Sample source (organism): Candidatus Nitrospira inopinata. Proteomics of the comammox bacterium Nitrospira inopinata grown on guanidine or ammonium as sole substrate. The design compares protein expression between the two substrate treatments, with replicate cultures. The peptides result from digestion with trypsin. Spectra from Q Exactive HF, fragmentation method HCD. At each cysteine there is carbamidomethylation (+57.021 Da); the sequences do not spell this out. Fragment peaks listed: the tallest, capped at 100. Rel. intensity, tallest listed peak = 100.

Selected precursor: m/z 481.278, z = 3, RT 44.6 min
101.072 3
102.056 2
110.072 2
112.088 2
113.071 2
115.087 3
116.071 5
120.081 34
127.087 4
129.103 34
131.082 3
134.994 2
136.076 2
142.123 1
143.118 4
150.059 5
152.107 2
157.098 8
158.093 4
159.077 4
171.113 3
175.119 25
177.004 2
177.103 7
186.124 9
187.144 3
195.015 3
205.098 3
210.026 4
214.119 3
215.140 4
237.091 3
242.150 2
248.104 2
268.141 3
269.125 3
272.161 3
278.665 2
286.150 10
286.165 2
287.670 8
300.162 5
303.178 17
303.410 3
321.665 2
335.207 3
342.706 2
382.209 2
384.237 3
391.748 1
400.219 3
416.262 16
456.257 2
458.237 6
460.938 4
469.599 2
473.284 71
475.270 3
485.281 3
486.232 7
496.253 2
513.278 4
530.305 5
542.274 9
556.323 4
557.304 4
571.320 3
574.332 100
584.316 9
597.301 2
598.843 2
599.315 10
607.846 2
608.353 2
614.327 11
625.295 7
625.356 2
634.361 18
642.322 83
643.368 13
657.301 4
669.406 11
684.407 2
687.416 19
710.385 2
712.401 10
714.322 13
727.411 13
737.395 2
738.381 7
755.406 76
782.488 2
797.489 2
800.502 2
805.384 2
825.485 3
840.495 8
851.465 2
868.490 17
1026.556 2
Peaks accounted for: y1 +R 175.119, y2 +Q 303.178, y3 +L 416.262, y4 +G 473.284, y5 +T 574.332, y5(2+) 287.670, y6 +L 687.416, y7 +L 800.502, y10(2+) +REE 607.846, y11(2+) +A 643.368, b1 +(carb)-I 157.098, b3 +AR 384.237, b4 +E 513.278, b5 +E 642.322, b5(2+) 321.665, b6 +L 755.406, b7 +L 868.490, b9 +TG 1026.556, b11(2+) +LQ 634.361, y1-NH3 158.093, y2-NH3 286.150, y4-NH3 456.257, y5-H2O 556.323, y5-NH3 557.304, y5-H2O(2+) 278.665, y6-H2O 669.406, y6-H2O(2+) 335.207, y7-H2O 782.488, y7-H2O(2+) 391.748, y10-H2O(2+) 598.843, b4-NH3 496.253, b5-NH3 625.295, b6-H2O 737.395, b6-NH3 738.381, b7-NH3 851.465, b11-H2O(2+) 625.356, a1 129.103, a4 485.281, a5 614.327, a6 727.411, a7 840.495, parent-H2O(3+) 475.270, int. TG-CO 131.082, int. GL-CO 143.118, int. TG 159.077, int. GL 171.113, int. LT-CO 187.144, int. LT 215.140, int. LQ 242.150, int. LTG 272.161, int. TGLQ 400.219, int. AREE 486.232, immonium Q 101.072, immonium E 102.056, immonium R-NH3 112.088, y10(2+) M+1 608.353
Best hit: (carb)-IAREELLTGLQR, fairly confident
Modifications: carbamylation on the N-terminus; Chemical formula: C61H108N20O20; Calculated mass: 1440.8049 Da; Explained intensity: 77%; Backbone bonds with an ion: 11 of 11; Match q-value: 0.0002; Protein match: Beta sliding clamp (dnaN, A0A0S4KQC7); Location: 7-18; Organism: Candidatus Nitrospira; Residues whose order the peaks leave open: none